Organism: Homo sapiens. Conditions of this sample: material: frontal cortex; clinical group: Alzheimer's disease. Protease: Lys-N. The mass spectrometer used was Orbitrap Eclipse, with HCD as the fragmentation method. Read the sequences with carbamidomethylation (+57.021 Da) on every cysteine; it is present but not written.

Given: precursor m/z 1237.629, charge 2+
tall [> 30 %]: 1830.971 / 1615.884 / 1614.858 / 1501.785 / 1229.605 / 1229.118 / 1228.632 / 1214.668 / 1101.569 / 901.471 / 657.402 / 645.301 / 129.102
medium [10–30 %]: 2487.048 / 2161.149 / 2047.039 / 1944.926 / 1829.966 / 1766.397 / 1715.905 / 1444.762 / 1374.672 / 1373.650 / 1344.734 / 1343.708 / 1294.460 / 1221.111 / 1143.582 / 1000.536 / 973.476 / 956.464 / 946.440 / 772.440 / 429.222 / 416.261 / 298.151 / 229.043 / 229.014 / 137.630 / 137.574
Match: KWNTDNTLGTEITVEDQLARGL [0.99]
Elemental formula: C106H172N30O38 | Cleavages seen: 15 of 21 | From protein: Non-selective voltage-gated ion channel VDAC1 (VDAC1, P21796) | Location: 74-95
Peak labels: 416.261 = y4 | 657.402 = y6 | 772.440 = y7 | 901.471 = y8 | 1000.536 = y9 | 1101.569 = y10 | 1214.668 = y11 | 1343.708 = y12 | 1444.762 = y13 | 1501.785 = y14 | 1614.858 = y15 | 1715.905 = y16 | 1829.966 = y17 | 429.222 = b3 | 645.301 = b5 | 973.476 = b8 | 1373.650 = b12 | 1143.582 = b20(2+) | 298.151 = b2-17 | 956.464 = b8-17 | 1228.632 = precursor-18(2+) | 1229.118 = precursor-17(2+) | 1830.971 = y17 iso1